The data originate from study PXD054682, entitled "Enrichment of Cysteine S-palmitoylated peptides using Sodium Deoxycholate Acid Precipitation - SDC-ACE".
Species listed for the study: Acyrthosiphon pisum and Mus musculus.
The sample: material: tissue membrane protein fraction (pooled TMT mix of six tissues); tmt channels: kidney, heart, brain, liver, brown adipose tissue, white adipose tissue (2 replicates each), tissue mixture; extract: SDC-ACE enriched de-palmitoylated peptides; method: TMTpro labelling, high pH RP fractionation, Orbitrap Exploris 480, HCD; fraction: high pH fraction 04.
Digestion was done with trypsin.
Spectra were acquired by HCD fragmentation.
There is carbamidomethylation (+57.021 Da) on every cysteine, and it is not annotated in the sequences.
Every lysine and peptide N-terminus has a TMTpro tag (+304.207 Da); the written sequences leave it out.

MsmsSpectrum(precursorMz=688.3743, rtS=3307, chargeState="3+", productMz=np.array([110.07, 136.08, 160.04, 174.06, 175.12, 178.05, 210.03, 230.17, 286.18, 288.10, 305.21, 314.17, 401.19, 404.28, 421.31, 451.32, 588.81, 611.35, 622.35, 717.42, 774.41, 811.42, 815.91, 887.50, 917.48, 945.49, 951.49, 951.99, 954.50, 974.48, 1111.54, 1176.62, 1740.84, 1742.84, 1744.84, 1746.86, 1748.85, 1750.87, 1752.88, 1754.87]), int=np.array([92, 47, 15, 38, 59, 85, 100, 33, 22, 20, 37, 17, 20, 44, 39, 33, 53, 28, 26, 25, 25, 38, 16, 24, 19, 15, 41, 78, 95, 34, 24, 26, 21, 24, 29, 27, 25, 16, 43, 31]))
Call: SVSRPTEDLYCK
P(correct): 90%
Elemental formula: C77[13C]14H149N19[15N]4O28S
Precursor mass error: -0.2 ppm
Intensity explained: 20%
Cleavages seen: 4 of 11
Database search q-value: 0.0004
From protein: Laminin subunit alpha-5 (Lama5, Q61001)
Protein positions: 77-88
Observed mass: 2062.101 Da
Annotated peaks: y1+ 451.32 | y2+ 611.35 | y3+ 774.41 | y4+ 887.50 | b8+ 1176.62 | b8++ 588.81 | b4-NH3+ 717.42 | immonium Y 136.08 | cleaved tag 305.21